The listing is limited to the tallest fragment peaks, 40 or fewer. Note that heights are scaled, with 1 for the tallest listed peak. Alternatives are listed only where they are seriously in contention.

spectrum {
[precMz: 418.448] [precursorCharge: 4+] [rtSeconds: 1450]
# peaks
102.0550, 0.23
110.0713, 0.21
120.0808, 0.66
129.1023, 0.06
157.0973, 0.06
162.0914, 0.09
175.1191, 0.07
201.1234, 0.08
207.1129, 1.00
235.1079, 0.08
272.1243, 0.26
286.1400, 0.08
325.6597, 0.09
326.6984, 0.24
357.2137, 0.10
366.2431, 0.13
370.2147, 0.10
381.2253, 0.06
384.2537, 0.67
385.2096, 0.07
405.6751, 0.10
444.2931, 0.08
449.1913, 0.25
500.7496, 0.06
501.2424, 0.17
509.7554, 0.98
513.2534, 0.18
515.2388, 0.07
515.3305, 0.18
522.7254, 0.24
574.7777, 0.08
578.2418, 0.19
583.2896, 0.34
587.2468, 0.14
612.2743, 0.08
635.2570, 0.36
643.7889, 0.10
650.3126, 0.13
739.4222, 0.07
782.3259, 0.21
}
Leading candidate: VGDLLEFSC(+57.02)HSGH(+57.02)R
Match confidence: 70%
Observed mass: 1669.763 Da
Marked peaks:
ion	m/z
imm E	102.06
imm H	110.07
imm F	120.08
a2	129.10
b2	157.10
y1	175.12
b3	272.12
internal-GDL	286.14
y5++	325.66
a4	357.21
b4	385.21
y6++	405.68
y7++	449.19
y4	513.25
y8++	522.73
y9-H2O++	578.24
y9++	587.25
y10++	643.79
y5	650.31

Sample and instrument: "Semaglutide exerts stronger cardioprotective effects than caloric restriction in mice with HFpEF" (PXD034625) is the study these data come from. The sample originates from Mus musculus. Experimental condition: material: blood plasma. Digested with trypsin. The fragments were produced by HCD.